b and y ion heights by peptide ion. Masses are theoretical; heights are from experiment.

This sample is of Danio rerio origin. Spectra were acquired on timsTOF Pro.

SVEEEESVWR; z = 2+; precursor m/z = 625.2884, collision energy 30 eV
316.150, 999 b3; 361.198, 739 y2; 445.193, 123 b4; 460.267, 876 y3; 547.299, 890 y4
574.235, 246 b5; 676.341, 137 y5; 703.278, 520 b6; 805.384, 766 y6; 934.427, 465 y7
1063.469, 862 y8

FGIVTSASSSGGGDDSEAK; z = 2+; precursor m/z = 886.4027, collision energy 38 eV
218.150, 312 y2; 318.181, 624 b3; 417.250, 487 b4; 434.225, 575 y4; 518.297, 674 b5
549.251, 524 y5; 605.329, 300 b6; 664.278, 425 y6; 676.366, 500 b7; 721.300, 325 y7
763.398, 999 b8; 778.321, 537 y8; 835.343, 662 y9; 850.430, 112 b9; 937.463, 487 b10
994.484, 112 b11; 1009.407, 837 y11; 1096.439, 125 y12; 1254.508, 125 y14; 1355.556, 125 y15

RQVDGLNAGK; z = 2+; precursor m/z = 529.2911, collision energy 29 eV
275.171, 426 y3; 285.167, 773 b2; 384.235, 261 b3; 389.214, 217 y4; 499.262, 721 b4
502.298, 269 y5; 556.284, 999 b5; 559.320, 695 y6; 669.368, 391 b6; 674.347, 434 y7
783.411, 860 b7; 854.448, 304 b8; 911.469, 304 b9

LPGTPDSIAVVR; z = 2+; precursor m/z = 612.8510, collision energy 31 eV
211.144, 525 b2; 268.166, 412 b3; 274.187, 999 y2; 369.213, 206 b4; 373.256, 237 y3
444.293, 433 y4; 466.266, 391 b5; 557.377, 155 y5; 644.409, 381 y6; 668.325, 330 b7
759.436, 330 y7; 781.409, 505 b8; 856.489, 247 y8; 957.536, 433 y9; 1014.558, 453 y10

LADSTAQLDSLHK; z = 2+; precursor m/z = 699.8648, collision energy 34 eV
284.172, 204 y2; 300.155, 407 b3; 387.187, 301 b4; 397.256, 572 y3; 484.288, 572 y4
488.235, 233 b5; 559.272, 398 b6; 599.315, 340 y5; 687.331, 233 b7; 712.399, 902 y6
800.415, 184 b8; 840.457, 553 y7; 911.495, 999 y8; 915.442, 485 b9; 1012.542, 87 y9
1099.574, 514 y10; 1214.601, 184 y11; 1285.638, 116 y12

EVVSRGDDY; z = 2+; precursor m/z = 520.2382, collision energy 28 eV
229.118, 999 b2; 297.108, 394 y2; 625.258, 434 y5; 628.341, 454 b6; 712.290, 545 y6
811.358, 192 y7; 858.395, 111 b8; 910.427, 282 y8